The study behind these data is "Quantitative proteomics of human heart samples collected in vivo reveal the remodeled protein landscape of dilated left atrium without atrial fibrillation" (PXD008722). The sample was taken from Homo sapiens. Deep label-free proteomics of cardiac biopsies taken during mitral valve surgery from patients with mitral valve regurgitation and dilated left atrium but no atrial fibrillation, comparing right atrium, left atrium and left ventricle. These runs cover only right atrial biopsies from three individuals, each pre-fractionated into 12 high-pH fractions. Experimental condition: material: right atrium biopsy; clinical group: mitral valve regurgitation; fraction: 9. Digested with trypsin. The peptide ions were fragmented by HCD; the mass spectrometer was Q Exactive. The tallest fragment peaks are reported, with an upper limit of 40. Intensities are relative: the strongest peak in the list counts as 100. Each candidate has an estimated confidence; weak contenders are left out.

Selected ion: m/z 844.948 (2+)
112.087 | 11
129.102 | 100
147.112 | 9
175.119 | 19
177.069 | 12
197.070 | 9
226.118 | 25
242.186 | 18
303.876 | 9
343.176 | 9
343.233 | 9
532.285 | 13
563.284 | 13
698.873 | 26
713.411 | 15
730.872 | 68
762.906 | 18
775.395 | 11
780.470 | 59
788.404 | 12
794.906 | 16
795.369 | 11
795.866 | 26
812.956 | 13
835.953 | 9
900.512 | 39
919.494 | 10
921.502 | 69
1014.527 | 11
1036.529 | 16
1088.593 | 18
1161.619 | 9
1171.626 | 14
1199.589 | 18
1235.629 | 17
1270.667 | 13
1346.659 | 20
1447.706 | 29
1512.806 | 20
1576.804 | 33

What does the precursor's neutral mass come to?
A neutral mass of 1687.881 Da follows from (m/z − 1.00728) × 2.

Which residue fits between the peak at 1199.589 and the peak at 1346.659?
The step is 147.070; phenylalanine (F) has residue mass 147.068 and matches it.

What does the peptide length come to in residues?
Its length is 14 residues.

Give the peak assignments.
129.102 -> y1-H2O | 921.502 -> y8 | 1447.706 -> y12 | 1346.659 -> y11 | 1199.589 -> y10 | 242.186 -> b2 | 1036.529 -> y9 | 788.404 -> y13(2+) | 147.112 -> y1 | 343.233 -> b3

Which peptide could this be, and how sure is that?
IKTFYDPETGKYVK
P(correct): 99%
Other candidates: nothing close

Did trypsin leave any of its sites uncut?
Yes; the enzyme missed 2, after K2 and K11.

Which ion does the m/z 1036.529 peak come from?
The peak at m/z 1036.529 is assigned to y9, which represents the last 9 residues (DPETGKYVK), charge 1+.

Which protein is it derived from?
Cardiac-enriched FHL2-interacting protein (CEFIP, Q711Q0), residues 1296 to 1309.

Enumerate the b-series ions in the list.
b2 and b3.